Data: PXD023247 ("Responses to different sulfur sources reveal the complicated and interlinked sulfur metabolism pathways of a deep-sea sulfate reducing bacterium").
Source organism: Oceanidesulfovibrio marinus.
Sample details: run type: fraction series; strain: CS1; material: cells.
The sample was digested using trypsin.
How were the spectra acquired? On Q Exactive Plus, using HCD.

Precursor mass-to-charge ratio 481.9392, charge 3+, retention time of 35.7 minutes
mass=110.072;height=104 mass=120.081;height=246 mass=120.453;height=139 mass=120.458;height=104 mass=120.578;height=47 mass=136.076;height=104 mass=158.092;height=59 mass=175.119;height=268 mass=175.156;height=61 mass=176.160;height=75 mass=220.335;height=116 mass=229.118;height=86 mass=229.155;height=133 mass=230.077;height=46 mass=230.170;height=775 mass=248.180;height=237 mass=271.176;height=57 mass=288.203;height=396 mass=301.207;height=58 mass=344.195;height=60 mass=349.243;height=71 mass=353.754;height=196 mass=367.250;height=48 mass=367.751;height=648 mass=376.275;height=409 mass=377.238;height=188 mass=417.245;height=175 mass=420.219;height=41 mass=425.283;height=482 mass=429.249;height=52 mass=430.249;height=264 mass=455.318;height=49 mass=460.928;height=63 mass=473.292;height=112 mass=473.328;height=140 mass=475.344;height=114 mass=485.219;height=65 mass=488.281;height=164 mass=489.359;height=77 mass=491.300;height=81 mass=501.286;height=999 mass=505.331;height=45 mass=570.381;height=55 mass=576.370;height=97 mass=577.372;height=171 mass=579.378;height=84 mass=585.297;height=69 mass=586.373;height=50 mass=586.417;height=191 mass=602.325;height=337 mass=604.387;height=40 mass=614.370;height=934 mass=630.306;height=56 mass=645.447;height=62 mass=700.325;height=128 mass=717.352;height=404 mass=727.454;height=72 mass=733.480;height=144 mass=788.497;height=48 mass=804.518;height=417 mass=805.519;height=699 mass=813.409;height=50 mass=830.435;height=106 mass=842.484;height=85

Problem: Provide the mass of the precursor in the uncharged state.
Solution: 1442.796 Da = 3 × (m/z − 1.00728).

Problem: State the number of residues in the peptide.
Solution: It contains 11 residues.

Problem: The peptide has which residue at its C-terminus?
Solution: R = arginine.

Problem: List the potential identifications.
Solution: [TMT6plex]-AEALLDNAEIR 0.99

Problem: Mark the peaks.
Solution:
- y1-NH3, 158.092
- y1, 175.119
- intact tag, 230.170
- y2-NH3, 271.176
- y2, 288.203
- b1, 301.207
- y3, 417.245
- b2, 430.249
- a3, 473.292
- y4, 488.281
- b3, 501.286
- y5-NH3, 585.297
- a4, 586.373
- y5, 602.325
- b4, 614.370
- y6-NH3, 700.325
- y6, 717.352
- b5, 727.454
- y7-NH3, 813.409
- y7, 830.435
- b6, 842.484

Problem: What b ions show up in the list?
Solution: b1, b2, b3, b4, b5 and b6.

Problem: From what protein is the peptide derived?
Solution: ABC transporter ATP-binding protein (E8L03_13500, A0ABX6NH04), residues 229 to 239 (other genes whose proteins hold it: 1).